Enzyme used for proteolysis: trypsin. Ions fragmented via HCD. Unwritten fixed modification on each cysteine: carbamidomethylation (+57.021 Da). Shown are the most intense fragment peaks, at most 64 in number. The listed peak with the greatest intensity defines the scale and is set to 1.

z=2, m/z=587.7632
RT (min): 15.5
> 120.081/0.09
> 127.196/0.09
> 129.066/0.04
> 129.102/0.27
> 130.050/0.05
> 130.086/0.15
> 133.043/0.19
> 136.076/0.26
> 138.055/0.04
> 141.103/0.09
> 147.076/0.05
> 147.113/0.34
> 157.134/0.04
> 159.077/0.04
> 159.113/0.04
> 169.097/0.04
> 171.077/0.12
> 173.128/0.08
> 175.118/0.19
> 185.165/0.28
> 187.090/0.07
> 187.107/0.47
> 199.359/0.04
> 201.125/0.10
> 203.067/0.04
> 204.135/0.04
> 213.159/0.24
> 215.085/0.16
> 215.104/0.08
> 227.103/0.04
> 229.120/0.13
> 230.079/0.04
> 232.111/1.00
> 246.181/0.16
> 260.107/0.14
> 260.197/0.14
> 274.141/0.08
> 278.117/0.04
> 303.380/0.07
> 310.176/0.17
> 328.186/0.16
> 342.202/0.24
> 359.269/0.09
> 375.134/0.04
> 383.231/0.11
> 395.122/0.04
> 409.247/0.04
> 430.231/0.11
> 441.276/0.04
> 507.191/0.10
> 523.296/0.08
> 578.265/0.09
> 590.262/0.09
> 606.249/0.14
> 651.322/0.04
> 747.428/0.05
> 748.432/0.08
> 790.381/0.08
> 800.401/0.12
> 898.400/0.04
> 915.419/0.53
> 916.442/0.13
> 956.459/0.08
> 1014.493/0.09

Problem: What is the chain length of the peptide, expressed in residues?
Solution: 9 residues.

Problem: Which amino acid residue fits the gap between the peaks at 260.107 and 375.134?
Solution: The step is 115.027; aspartate (D) has residue mass 115.027 and matches it.

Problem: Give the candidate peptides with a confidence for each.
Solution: CVDNYNVYK [99%]

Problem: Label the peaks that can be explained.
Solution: 129.102 (y1-H2O), 130.086 (y1-NH3), 133.043 (a1), 136.076 (Y immonium), 147.113 (y1), 232.111 (a2), 260.107 (b2), 310.176 (y2), 375.134 (b3), 409.247 (y3), 523.296 (y4), 800.401 (y6), 898.400 (y7-NH3), 915.419 (y7), 1014.493 (y8)

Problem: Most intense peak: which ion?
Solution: At m/z 232.111 the ion is a2, which denotes the first 2 residues (CV), charge 1+, minus CO.